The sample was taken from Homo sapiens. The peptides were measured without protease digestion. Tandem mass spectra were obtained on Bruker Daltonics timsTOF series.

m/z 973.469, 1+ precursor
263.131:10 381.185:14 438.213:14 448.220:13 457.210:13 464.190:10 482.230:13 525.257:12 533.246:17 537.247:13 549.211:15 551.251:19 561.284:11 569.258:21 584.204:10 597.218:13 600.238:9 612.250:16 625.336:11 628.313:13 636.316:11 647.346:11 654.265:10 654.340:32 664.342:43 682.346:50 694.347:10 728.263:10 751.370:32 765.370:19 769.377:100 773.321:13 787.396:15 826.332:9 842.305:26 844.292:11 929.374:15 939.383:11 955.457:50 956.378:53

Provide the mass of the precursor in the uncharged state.
The value is 972.462 Da, the product of (m/z − 1.00728) and 1.

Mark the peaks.
- y7, 765.370
- b4, 381.185
- b5, 482.230
- b6, 569.258
- b7, 682.346
- b8, 769.377
- b6-H2O, 551.251
- b7-H2O, 664.342
- b8-H2O, 751.370
- p-H2O, 955.457

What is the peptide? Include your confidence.
- HAATTSLSW: secure, 99%

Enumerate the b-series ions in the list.
b4, b5, b6, b7 and b8.

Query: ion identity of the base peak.
The peak at m/z 769.377 is the ion b8, which here means the first 8 residues (HAATTSLS), charge 1+.

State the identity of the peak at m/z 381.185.
The peak at m/z 381.185 comes from b4, that is, the first 4 residues (HAAT), charge 1+.